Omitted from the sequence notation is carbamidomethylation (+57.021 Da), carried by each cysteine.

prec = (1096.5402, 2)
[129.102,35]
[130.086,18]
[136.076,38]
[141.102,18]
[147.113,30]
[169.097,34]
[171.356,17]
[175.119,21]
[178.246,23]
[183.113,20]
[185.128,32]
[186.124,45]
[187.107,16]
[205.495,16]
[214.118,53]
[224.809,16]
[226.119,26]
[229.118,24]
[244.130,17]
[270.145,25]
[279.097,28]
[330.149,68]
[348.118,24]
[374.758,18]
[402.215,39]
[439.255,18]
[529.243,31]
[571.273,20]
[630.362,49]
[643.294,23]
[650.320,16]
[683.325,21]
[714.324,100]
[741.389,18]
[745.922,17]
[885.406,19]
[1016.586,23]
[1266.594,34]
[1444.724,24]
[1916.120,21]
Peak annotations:
mz,ion
714.324,b7
330.149,b3
129.102,y1-H2O
1266.594,y11
529.243,b5
147.113,y1
643.294,b6
183.113,b2
130.086,y1-NH3
244.130,y2-H2O
Best match: (+26)-VGM(ox)AQNALVAETSQNNIFDK
Probability correct: 0.40
Neutral mass: 2191.066 Da

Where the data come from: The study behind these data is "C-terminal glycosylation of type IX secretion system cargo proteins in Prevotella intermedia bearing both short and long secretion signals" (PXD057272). Species: Prevotella intermedia ATCC 25611 = DSM 20706. Conditions of this sample: strain: ATCC 25611; medium: brain-heart infusion and tryptic soy broth with hemin, vitamin K and cysteine; time: 24 h growth. The enzyme used for digestion was trypsin. MS used: Orbitrap Fusion Lumos.